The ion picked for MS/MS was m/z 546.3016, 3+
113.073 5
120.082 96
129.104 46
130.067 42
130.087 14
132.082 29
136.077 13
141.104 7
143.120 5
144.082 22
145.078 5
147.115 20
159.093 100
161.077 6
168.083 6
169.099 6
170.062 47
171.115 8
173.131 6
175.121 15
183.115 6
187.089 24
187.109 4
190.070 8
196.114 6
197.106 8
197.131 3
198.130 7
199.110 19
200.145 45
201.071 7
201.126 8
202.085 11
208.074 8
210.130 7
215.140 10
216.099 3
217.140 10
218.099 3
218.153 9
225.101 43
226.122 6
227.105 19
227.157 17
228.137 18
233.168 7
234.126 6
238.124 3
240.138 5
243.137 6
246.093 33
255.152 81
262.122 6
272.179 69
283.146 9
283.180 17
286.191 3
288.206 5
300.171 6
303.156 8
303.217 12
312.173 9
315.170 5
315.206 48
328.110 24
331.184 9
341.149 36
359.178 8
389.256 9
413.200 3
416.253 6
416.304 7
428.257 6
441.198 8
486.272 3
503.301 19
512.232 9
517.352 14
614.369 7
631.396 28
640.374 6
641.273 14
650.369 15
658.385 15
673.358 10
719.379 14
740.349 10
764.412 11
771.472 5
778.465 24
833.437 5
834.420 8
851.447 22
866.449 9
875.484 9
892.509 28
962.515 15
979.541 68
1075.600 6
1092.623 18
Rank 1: KIN[+0.9840]SFGAFIELTPAK
How sure: 99%
Modifications: deamidation on N3
Formula: C77H121N17O22
Error: -2.6 ppm
Share of listed intensity explained: 26%
Precursor neutral mass: 1635.883 Da
Order taken from the database: K1-A7, E10-L11
Marked peaks:
ion	m/z
immonium F	120.082
y1-H2O+	129.104
y1-NH3+	130.087
y1+	147.115
y2-H2O+	200.145
y2-NH3+	201.126
y2+	218.153
y3+	315.206
y4+	416.253
y6-H2O+	640.374
y6+	658.385
b7+	719.379
y7+	771.472
b8+	866.449
b9-NH3+	962.515
b9+	979.541

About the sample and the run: The sample material stems from Borreliella burgdorferi.